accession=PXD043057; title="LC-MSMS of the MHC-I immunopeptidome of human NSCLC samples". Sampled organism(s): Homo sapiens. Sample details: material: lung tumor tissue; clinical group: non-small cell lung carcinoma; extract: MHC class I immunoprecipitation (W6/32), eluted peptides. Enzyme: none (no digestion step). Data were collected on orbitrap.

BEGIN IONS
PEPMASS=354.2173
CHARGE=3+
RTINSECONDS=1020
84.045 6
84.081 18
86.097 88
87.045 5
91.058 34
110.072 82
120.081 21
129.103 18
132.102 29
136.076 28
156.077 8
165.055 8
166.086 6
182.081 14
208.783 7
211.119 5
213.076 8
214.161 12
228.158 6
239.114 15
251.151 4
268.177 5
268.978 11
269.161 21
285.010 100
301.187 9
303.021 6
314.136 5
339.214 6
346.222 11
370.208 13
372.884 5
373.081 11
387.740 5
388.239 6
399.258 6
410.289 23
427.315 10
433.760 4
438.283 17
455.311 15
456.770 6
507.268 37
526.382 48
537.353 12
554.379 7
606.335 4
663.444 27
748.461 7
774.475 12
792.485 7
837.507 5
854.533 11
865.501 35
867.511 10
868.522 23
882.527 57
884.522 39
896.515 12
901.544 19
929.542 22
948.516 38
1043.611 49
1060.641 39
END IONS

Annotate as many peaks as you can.
imm K-NH3 at 84.081; imm L/I at 86.097; imm H at 110.072; y1 at 132.102; b4²⁺ at 228.158; y2-H2O at 251.151; b2-NH3 at 268.177; y2 at 269.161; b3-NH3 at 339.214; b6²⁺ at 346.222; y3 at 370.208; b7-H2O²⁺ at 387.740; a4 at 427.315; b4-NH3 at 438.283; b4 at 455.311; y4 at 507.268; a5 at 526.382; b5-NH3 at 537.353; b5 at 554.379; y5 at 606.335; b7-H2O at 774.475; b7 at 792.485; a8 at 901.544; b8 at 929.542; prec at 1060.641

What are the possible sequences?
KRAVVHTHL
Assignment confidence: very strong

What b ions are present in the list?
b4, b5, b6, b7 and b8.

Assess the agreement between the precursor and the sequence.
theoretical_mz=354.2173; error=-0.1 ppm.

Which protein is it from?
Clathrin heavy chain 2 (CLTCL1, P53675), residues 637 to 645; the same sequence is also encoded elsewhere (other genes: 1).